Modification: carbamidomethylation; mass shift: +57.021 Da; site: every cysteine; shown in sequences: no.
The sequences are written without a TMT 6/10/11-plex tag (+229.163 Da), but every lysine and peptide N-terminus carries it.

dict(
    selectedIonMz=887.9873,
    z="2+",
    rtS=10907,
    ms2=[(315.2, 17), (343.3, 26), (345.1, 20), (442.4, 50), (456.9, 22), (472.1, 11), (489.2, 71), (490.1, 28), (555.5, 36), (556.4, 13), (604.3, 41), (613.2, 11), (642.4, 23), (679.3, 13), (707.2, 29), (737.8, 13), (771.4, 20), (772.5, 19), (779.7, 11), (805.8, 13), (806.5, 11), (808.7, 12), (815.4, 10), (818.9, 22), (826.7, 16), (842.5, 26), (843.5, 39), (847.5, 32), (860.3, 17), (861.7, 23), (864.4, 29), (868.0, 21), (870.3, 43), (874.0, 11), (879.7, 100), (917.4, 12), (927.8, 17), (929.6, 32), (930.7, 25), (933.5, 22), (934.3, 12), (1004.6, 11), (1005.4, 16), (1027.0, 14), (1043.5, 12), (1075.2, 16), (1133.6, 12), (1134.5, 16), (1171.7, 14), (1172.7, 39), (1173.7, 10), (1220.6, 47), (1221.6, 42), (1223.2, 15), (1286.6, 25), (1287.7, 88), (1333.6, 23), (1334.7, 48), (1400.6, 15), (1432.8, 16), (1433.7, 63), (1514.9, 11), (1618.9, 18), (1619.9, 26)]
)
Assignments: 315.2 a1, 343.3 b1, 442.4 b2, 489.2 y4, 490.1 y4 isotope, 555.5 b3, 556.4 b3 isotope, 604.3 y5, 642.4 b4, 771.4 b5, 842.5 b6, 929.6 b7, 933.5 y8, 1004.6 y9, 1133.6 y10, 1171.7 b9, 1220.6 y11, 1221.6 y11 isotope, 1286.6 b10, 1333.6 y12, 1432.8 y13
Top candidate: LVLSEASLEDLNSR
Estimated probability: 0.99
Next best: none close
Modified residues: only the fixed ones | Monoisotopic mass: 1773.9675 Da | Precursor mass error: -4.2 ppm | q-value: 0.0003 | Residues whose order the peaks leave open: L8-E9, L11-R14

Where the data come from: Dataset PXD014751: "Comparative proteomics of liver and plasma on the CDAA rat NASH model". The analysed material came from Rattus norvegicus. Rats were fed a choline-deficient L-amino acid-defined (CDAA) diet with cholesterol to induce NASH or a choline-supplemented (CSAA) control diet, and liver and plasma were profiled by TMT proteomics at 12 weeks to find fibrosis-predictive plasma biomarkers. Healthy and diseased animals were distributed equally across TMT plexes, and the results were integrated with liver RNA-Seq and histology. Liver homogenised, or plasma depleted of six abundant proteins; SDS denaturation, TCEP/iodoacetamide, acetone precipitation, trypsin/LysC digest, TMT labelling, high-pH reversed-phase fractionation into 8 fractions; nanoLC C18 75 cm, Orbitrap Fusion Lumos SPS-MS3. The sample: strain: Han Wistar (RjHan:WI); time: 12 weeks on diet; diet: CDAA and CSAA animals mixed in one TMT plex. Enzymatic digestion was performed using trypsin. Mass spectrometer: Orbitrap Fusion Lumos. Fragmentation method: CID. Fragments were measured at unit resolution, so match them within 0.5 m/z.